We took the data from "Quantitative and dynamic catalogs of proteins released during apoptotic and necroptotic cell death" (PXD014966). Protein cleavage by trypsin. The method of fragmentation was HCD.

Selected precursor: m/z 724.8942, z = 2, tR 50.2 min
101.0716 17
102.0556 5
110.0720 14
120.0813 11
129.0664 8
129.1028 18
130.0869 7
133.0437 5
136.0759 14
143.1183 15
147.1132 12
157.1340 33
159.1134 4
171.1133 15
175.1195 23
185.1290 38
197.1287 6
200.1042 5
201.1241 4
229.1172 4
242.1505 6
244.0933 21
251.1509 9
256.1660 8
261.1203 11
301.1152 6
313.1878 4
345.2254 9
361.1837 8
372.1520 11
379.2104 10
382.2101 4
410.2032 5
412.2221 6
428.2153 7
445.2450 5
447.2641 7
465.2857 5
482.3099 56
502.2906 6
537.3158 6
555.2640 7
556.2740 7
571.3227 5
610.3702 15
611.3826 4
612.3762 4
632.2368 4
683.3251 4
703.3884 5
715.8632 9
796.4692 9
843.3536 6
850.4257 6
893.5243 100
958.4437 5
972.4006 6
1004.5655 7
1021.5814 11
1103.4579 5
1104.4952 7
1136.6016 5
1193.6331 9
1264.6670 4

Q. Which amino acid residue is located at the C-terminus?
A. Arginine (R).

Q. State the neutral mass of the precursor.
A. That works out to 1447.774 Da: (m/z − 1.00728) × 2.

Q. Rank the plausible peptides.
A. ALAGDQPSVQPPLR (confident, 99%)

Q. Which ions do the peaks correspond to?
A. 175.1195 y1; 482.3099 y4; 610.3702 y5; 796.4692 y7; 893.5243 y8; 447.2641 y8^2+; 1021.5814 y9; 1136.6016 y10; 1193.6331 y11; 1264.6670 y12; 185.1290 b2; 256.1660 b3; 313.1878 b4; 428.2153 b5; 556.2740 b6; 465.2857 y4-17; 502.2906 y9-18^2+; 410.2032 b5-18; 157.1340 a2; 129.0664 int(AG); 242.1505 int(LAG); 244.0933 int(DQ); 301.1152 int(GDQ); 372.1520 int(AGDQ); 412.2221 int(QPSV); 101.0716 imm. Q

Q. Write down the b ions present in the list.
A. b2, b3, b4, b5 and b6.

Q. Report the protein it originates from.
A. Filamin-A (FLNA, P21333), residues 1740 to 1753.

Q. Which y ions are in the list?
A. y1, y4, y5, y7, y8, y9, y10, y11 and y12.

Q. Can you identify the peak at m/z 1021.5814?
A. That peak, m/z 1021.5814, is y9: the last 9 residues (QPSVQPPLR), charge 1+.